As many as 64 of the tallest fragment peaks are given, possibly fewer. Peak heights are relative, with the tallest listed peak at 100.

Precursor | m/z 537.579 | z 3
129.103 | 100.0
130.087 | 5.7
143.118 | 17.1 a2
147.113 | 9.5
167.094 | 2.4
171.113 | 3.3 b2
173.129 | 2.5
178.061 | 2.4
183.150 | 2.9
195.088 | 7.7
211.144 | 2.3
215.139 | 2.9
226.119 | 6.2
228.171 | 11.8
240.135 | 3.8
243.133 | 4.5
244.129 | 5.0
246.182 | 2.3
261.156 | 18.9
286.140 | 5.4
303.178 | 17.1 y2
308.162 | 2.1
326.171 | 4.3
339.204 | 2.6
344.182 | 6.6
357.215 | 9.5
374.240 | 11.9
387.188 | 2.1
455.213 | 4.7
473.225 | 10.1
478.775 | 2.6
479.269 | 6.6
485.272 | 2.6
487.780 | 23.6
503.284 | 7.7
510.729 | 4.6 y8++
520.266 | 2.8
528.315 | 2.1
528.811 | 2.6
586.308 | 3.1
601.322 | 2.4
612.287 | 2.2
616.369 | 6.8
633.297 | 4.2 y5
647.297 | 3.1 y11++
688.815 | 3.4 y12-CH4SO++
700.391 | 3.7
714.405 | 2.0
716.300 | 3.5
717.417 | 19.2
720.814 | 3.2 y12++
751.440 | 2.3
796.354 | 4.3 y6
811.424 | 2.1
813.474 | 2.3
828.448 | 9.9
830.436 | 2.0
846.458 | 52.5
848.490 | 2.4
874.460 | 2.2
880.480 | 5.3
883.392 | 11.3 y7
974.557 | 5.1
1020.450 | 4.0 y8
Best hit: GLM[Oxidation]TTAHSYTNDQR
Estimated confidence: strong, 90%
Other candidates: none
Mods: oxidation on M3
Chemical formula: C65H103N21O25S
Monoisotopic mass: 1609.7155 Da
Share of listed intensity explained: 15%
Cleavages seen: 7 of 13
Observed mass: 1609.715 Da
Likely co-fragmented peptide: VKETLEINK (2+, m/z 537.31): y1 147.113, b2 228.171, y2 261.156, b3 357.215, y3 374.240, y4 503.284, y5 616.369, b6 700.391, y6 717.417, b7 813.474, y7 846.458, y8 974.557

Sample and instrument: Derived from Moorella thermoacetica ATCC 39073. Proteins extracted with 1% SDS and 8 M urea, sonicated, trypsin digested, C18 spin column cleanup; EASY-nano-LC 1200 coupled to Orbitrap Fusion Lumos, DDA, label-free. The sample: strain: ATCC 39073. Cleaved with trypsin. Mass spectrometer Orbitrap Fusion Lumos, fragmentation HCD.